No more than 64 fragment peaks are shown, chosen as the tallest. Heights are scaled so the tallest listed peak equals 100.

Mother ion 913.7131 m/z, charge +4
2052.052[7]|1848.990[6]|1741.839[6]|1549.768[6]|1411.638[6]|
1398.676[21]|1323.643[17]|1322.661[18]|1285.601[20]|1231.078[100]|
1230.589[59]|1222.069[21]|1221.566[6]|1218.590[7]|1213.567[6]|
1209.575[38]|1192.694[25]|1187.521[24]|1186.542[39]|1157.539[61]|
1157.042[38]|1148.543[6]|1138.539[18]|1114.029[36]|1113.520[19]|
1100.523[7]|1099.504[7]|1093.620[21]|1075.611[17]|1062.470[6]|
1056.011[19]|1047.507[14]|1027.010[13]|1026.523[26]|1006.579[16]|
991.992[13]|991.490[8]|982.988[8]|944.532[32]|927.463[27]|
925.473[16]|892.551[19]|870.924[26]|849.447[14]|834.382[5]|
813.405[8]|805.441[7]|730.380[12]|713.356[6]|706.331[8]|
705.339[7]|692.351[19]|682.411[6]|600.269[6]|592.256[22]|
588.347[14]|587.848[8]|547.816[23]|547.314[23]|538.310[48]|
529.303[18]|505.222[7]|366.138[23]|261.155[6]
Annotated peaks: 261.155 = y2 | 505.222 = y4 | 538.310 = b10-H2O 2+ | 547.314 = b10 2+ | 547.816 = b10 2+ M+1 | 587.848 = b11-H2O 2+ | 592.256 = y5 | 682.411 = b6 | 705.339 = y6 | 813.405 = y14 2+ | 834.382 = y7 | 870.924 = y15 2+ | 892.551 = b8 | 927.463 = y16 2+ | 982.988 = y17-NH3 2+ | 991.490 = y17 2+ | 991.992 = y17 2+ M+1 | 1006.579 = b9 | 1047.507 = y18-NH3 2+ | 1056.011 = y18 2+ | 1075.611 = b10-H2O | 1093.620 = b10 | 1099.504 = y9 | 1113.520 = y19 2+ | 1114.029 = y19 2+ M+1 | 1148.543 = y20-NH3 2+ | 1157.042 = y20 2+ | 1157.539 = y20 2+ M+1 | 1186.542 = y10 | 1192.694 = b11 | 1221.566 = y21-H2O 2+ | 1222.069 = y21-NH3 2+ | 1230.589 = y21 2+ | 1285.601 = y11 | 1323.643 = y23 2+ | 1398.676 = y12
Potential peptides:
1) LLTKPEPLNSVFSDEQIDNLLVSHQELSDENK (99%)
Chemical formula: C159H255N41O57; Precursor error: -2.3 ppm; Protein's organism: Nezara viridula; Neutral mass: 3650.823 Da; Residues the ladder does not order: L1-E6, P7-L8, N19-L20, H24-Q25, D29-E30, N31-K32

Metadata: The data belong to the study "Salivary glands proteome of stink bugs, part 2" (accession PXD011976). This sample is of Nezara viridula origin. The protein sample was treated with trypsin for digestion. The experiment used Q Exactive Plus as its mass spectrometer.